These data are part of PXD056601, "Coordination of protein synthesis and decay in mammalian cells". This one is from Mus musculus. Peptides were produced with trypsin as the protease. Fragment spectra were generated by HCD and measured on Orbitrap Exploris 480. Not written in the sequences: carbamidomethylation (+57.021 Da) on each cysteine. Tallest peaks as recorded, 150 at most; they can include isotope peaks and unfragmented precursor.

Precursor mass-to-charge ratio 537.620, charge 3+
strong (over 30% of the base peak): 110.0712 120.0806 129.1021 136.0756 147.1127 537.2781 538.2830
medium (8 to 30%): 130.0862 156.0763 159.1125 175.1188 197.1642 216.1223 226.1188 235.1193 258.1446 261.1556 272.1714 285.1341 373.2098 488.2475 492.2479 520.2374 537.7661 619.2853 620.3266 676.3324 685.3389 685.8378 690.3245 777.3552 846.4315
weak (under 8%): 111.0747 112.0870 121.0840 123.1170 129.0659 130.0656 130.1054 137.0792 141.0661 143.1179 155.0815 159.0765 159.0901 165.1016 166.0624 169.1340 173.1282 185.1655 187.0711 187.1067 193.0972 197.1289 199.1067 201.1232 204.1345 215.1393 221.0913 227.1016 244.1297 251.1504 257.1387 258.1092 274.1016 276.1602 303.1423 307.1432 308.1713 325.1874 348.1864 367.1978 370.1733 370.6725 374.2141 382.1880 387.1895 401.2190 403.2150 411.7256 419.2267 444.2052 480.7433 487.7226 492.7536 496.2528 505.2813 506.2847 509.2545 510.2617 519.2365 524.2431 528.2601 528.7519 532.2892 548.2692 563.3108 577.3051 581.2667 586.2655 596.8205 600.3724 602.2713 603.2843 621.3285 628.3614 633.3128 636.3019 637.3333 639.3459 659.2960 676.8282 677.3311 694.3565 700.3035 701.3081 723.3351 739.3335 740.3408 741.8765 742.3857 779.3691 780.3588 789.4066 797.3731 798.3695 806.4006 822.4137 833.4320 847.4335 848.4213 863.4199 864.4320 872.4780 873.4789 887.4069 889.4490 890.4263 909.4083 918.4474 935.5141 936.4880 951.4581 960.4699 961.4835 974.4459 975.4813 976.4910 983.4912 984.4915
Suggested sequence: KITDGLHGLQEASNK
Confidence: 99%
Competing matches: none
Chemical formula: C68H115N21O24; Residues the ladder does not order: T3-D4
Peaks accounted for:
ion	m/z
y1-H2O	129.1021
H immonium	110.0712
y1	147.1127
y8	846.4315
y1-NH3	130.0862
y13++	685.3389
y9++	492.2479
y6	676.3324
y13++ isotope	685.8378
y2	261.1556
b5++	258.1446
y8 isotope	847.4335
y9	983.4912
b8++	411.7256
y3	348.1864
y7	789.4066
y4	419.2267
b10++	532.2892
y11++	577.3051
y1-H2O isotope	130.1054
y14++	741.8765
b6	628.3614
y9++ isotope	492.7536
internal TDG	274.1016
y2-NH3	244.1297
y5	548.2692
internal ITDG	387.1895
y6-NH3	659.2960
b8-NH3++	403.2150
y4-H2O	401.2190
y6 isotope	677.3311
internal GLH	308.1713
a6	600.3724
b9	935.5141
b11++	596.8205
H immonium isotope	111.0747
y9 isotope	984.4915